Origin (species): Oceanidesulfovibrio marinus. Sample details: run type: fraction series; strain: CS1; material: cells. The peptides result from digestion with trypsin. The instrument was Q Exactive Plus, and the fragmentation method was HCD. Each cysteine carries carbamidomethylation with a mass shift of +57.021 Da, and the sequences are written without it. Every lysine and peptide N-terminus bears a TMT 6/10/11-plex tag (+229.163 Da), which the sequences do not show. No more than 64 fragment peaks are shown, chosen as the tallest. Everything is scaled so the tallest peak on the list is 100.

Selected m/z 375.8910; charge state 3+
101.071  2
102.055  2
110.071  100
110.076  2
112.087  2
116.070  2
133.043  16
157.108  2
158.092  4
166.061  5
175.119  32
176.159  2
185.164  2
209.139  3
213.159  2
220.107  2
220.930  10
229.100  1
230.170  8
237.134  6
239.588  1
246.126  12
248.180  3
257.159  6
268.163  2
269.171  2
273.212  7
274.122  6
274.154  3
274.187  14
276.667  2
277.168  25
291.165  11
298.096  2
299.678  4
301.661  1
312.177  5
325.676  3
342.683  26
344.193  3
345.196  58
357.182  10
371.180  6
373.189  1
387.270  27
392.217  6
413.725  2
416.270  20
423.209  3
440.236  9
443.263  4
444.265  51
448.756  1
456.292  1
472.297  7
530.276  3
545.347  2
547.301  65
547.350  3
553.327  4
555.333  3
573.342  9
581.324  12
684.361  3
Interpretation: LETIQHR (confidence 99%)
Mods: only the fixed ones
Elemental formula: C46[13C]4H85N14[15N]O14
Precursor error: +0.6 ppm
Cleavages seen: 5 of 6
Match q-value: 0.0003
Source protein: Shikimate kinase (aroK, A0A6P1ZQM2)
Species: Oceanidesulfovibrio marinus
Order taken from the database: L1-E2
Matched peaks: 175.12 y1; 312.18 y2; 440.24 y3; 553.33 y4; 277.17 y4++; 472.30 b2; 573.34 b3; 157.11 y1-H2O; 158.09 y1-NH3; 423.21 y3-NH3; 555.33 b3-H2O; 545.35 a3; 101.07 immonium Q; 102.06 immonium E; 110.07 immonium H; 112.09 immonium R-NH3; 230.17 intact tag
Another precursor seems to contribute: DVHCIVR/3 at m/z 376.54, with 274.19 y2; 387.27 y3; 444.27 b2; 547.30 y4; 581.32 b3; 684.36 y5